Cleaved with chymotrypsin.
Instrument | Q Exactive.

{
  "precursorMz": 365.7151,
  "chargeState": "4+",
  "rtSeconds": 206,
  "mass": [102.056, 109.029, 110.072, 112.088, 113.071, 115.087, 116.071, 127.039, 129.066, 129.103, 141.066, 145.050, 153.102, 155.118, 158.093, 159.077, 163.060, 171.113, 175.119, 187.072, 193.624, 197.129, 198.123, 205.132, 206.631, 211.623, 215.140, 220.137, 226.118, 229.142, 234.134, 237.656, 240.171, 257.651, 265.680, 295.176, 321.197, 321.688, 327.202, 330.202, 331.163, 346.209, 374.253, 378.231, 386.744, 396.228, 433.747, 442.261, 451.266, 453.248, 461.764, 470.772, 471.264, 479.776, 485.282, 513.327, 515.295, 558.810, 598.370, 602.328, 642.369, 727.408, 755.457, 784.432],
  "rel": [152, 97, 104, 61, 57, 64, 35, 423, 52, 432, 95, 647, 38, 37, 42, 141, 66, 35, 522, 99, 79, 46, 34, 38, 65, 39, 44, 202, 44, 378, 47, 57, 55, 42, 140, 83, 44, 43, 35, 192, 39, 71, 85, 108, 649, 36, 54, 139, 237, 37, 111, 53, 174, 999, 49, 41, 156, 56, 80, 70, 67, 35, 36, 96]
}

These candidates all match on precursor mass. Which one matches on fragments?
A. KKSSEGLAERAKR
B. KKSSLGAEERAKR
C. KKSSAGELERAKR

(C)
Ion types: b and y; matched: 8 for A, 8 for B and 11 for C.

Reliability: confident, 99%
Peak annotations:
102.056,imm. E
112.088,imm. R-NH3
129.066,int(AG)
129.103,b2^2
141.066,int(SA-H2O)
158.093,y1-NH3
159.077,int(SA)
175.119,y1
187.072,int(GE)
240.171,b2-NH3
265.680,y4^2
321.197,y5-H2O^2
321.688,y5-NH3^2
327.202,b3-NH3
330.202,y5^2
374.253,y3
378.231,y6-NH3^2
386.744,y6^2
442.261,y7-H2O^2
451.266,y7^2
470.772,y8-H2O^2
471.264,y8-NH3^2
479.776,y8^2
485.282,int(ERAK)
513.327,y4-NH3
515.295,y9^2
558.810,y10^2
602.328,y11^2
642.369,y5-NH3
755.457,y6-NH3